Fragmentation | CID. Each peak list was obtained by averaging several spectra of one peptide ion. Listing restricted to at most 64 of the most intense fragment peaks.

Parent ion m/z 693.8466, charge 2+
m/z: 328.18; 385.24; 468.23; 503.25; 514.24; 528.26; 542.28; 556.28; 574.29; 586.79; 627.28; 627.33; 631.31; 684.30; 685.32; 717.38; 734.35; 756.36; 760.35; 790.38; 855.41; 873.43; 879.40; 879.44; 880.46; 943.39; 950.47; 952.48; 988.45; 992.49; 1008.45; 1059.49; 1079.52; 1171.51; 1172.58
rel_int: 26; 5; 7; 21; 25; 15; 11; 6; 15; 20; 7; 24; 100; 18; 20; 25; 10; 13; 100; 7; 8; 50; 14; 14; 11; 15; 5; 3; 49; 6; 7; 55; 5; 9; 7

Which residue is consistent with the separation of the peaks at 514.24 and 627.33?
Here the gap is 113.09, a match for leucine or isoleucine (L/I) with its residue mass of 113.08.

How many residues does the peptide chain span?
Peptide length = 14 residues.

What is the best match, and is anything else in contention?
VDLADLEGAGEAAR
Assignment confidence: 99%

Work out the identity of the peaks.
y5 (503.25); y6 (574.29); y7 (631.31); y8 (760.35); y9 (873.43); y10 (988.45); y11 (1059.49); y12 (1172.58); y12^2+ (586.79); b3 (328.18); b5 (514.24); b6 (627.33); b7 (756.36); prec-NH3^2+ (685.32)

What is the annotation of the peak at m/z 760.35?
The m/z 760.35 peak is y8, meaning the last 8 residues (EGAGEAAR), charge 1+.